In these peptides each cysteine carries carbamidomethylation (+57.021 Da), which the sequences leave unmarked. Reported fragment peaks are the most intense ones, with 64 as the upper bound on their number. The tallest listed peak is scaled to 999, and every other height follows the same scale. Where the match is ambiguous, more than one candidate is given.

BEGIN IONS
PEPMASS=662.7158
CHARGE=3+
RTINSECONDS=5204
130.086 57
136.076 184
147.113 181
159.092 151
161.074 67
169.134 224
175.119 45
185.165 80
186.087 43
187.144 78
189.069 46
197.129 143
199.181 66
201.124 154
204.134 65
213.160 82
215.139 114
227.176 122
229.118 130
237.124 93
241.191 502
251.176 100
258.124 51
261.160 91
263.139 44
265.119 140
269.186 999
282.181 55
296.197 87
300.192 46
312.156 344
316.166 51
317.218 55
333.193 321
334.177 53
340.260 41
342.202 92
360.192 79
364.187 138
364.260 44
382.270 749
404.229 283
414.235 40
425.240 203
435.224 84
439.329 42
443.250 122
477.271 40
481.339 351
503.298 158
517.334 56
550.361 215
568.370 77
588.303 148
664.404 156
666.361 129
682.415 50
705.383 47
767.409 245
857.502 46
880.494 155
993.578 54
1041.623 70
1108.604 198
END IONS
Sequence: [+42.0106]-LLIVSNPVDILTYVAWK, probability 80%; or [+42.0106]-LIIVSNPVDILTYVAWK, probability 20%
Observed mass: 1985.126 Da
Fragment matches, assuming the first:
130.086 → y1-NH3
136.076 → immonium Y
147.113 → y1
159.092 → immonium W
169.134 → int(PV-CO)
185.165 → int(IV-CO)
187.144 → int(LT-CO)
197.129 → int(PV)
199.181 → int(LI-CO)
201.124 → int(DI-CO)
213.160 → int(IV)
215.139 → int(LT)
227.176 → int(LI)
229.118 → int(DI)
237.124 → int(TY-CO)
241.191 → a2
251.176 → b2-H2O
258.124 → int(AW)
263.139 → int(YV)
265.119 → int(TY)
269.186 → b2
282.181 → int(IVS-H2O)
300.192 → int(IVS)
312.156 → int(PVD)
316.166 → y2-NH3
333.193 → y2
334.177 → int(YVA)
342.202 → int(DIL)
364.187 → int(TYV)
364.260 → b3-H2O
382.270 → b3
404.229 → y3
414.235 → int(IVSN)
425.240 → int(PVDI)
435.224 → int(TYVA)
443.250 → int(DILT)
477.271 → int(LTYV)
481.339 → b4
503.298 → y4
550.361 → b5-H2O
568.370 → b5
664.404 → b6-H2O
666.361 → y5
682.415 → b6
767.409 → y6
880.494 → y7
1108.604 → y9

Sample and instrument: Organism(s): Homo sapiens. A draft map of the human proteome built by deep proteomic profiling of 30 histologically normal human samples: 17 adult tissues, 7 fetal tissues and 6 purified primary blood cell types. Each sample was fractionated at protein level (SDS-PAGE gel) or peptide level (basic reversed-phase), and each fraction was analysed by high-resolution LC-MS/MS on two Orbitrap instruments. The sample: clinical group: histologically normal; time: fetal; material: heart; extract: SDS-PAGE gel protein fractionation; method: gel fractionation, LTQ Orbitrap Velos; fraction: 18. enzyme=trypsin. Ion dissociation was performed by HCD.